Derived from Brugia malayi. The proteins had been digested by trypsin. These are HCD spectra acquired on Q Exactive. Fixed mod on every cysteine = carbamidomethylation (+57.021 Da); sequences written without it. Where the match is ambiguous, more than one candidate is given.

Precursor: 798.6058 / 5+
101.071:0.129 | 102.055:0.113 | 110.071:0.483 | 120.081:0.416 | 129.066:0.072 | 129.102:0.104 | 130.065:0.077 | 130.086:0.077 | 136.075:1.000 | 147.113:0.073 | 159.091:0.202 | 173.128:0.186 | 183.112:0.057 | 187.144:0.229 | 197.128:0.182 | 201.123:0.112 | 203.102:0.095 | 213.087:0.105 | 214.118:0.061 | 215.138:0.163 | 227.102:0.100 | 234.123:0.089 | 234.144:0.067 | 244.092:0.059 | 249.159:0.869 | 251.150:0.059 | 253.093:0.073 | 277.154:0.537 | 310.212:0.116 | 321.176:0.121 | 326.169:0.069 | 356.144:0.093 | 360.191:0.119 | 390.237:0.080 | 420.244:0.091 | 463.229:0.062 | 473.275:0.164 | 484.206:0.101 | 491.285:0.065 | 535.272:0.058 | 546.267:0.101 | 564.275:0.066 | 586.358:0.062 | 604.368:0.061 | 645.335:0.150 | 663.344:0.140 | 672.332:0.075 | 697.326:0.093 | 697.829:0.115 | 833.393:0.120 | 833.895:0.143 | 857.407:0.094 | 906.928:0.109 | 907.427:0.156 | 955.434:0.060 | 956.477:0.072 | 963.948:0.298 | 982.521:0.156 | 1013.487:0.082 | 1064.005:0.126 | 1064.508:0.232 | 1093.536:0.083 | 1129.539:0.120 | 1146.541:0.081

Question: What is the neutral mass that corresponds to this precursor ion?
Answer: A neutral mass of 3987.993 Da follows from (m/z − 1.00728) × 5.

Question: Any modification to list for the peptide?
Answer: Negative.

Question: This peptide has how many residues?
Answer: The peptide is 35 residues long.

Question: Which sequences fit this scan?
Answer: LYLTIPDIHTVPEEQITVNFTENEVHVNAHDVSSK 99%

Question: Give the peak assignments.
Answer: 101.071: Imm-Q; 102.055: Imm-E; 110.071: Imm-H; 120.081: Imm-F; 129.102: y1-H2O; 130.086: y1-NH3; 136.075: Imm-Y; 147.113: y1; 173.128: int(TV-CO); 183.112: int(TV-H2O); 187.144: int(LT-CO); 197.128: int(VP); 201.123: int(TV); 213.087: int(PD); 214.118: int(VN); 215.138: int(LT); 227.102: int(PE); 234.144: y2; 244.092: int(EN); 249.159: a2; 251.150: int(IH); 253.093: int(HD); 277.154: b2; 321.176: y3; 326.169: int(IPD); 356.144: int(PEE); 390.237: b3; 420.244: y4; 463.229: int(PDIH); 473.275: b4-H2O; 484.206: int(PEEQ); 491.285: b4; 535.272: y5; 564.275: int(PDIHT); 586.358: b5-H2O; 604.368: b5; 663.344: int(PDIHTV); 672.332: y6; 833.393: y15++; 833.895: y15++ M+1; 857.407: y8; 906.928: y16++; 907.427: y16++ M+1; 955.434: y17-NH3++; 956.477: y9; 963.948: y17++; 982.521: b17++; 1013.487: y18++; 1064.005: y19++; 1064.508: y19++ M+1; 1093.536: y10

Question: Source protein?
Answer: Bm9133 (Bm9133, A0A0J9XLH0), residues 93 to 127.

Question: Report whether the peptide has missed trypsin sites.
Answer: No missed cleavages.

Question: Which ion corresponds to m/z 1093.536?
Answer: The peak at m/z 1093.536 is the ion y10, which here means the last 10 residues (HVNAHDVSSK), charge 1+.